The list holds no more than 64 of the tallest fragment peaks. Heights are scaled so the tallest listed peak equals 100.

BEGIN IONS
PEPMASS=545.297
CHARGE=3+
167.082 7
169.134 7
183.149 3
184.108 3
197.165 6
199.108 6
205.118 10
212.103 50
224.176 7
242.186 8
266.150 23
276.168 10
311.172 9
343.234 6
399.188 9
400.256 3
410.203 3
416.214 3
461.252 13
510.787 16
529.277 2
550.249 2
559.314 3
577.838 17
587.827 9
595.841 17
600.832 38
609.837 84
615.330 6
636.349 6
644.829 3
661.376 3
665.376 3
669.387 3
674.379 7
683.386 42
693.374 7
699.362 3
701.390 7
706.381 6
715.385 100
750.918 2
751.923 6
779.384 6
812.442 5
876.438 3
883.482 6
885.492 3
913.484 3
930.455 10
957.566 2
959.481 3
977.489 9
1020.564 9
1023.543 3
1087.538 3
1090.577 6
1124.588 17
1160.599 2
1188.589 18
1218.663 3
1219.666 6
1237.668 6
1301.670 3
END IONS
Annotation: 205.12 (y2); 416.21 (y4); 242.19 (b2); 343.23 (b3); 400.26 (b4); 461.25 (b8²⁺); 1020.56 (b9); 510.79 (b9²⁺); 559.31 (b10²⁺); 1218.66 (b11); 609.84 (b11²⁺); 715.39 (b13²⁺); 399.19 (y4-NH3); 224.18 (b2-H2O); 529.28 (b5-H2O); 600.83 (b11-H2O²⁺); 706.38 (b13-H2O²⁺); 184.11 (internal PN-CO); 199.11 (internal PT); 212.10 (internal PN); 311.17 (internal PNV); 410.20 (internal PTPN)
Potential peptides:
* KLTGM[+15.9949]AFRVPTPNVS - 99%
Calculated mass: 1632.8658 Da; Order taken from the database: K1-L2, M5-R8, P12-N13, V14-S15

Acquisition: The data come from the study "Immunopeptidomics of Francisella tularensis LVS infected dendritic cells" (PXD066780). Sample preparation did not include digestion with a protease. Spectrometer: Q Exactive.